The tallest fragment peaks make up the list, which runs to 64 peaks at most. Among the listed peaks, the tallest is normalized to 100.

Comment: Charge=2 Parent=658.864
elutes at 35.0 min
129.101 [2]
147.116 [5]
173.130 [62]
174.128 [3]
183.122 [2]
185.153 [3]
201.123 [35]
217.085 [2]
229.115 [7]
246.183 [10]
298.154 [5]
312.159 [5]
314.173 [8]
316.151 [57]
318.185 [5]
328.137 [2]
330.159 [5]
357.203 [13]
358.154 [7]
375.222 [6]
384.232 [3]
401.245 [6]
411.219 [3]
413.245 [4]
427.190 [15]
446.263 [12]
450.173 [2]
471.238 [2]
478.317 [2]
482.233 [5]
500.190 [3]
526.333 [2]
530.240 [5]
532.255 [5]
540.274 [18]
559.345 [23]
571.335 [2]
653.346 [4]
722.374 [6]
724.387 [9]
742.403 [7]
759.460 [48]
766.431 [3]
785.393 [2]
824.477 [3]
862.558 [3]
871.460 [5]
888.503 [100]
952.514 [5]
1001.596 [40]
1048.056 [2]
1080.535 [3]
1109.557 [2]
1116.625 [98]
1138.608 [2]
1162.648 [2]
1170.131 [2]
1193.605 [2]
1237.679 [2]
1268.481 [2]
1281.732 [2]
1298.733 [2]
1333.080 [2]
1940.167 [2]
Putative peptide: unassigned
Measured neutral mass: 1315.713 Da

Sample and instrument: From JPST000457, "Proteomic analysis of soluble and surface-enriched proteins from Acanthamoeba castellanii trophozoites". Sample details: organism: Acanthamoeba castellanii; material: trophozoite cells; method: SDS-PAGE gel bands, nanoESI LC-MS/MS. The peptides result from digestion with trypsin.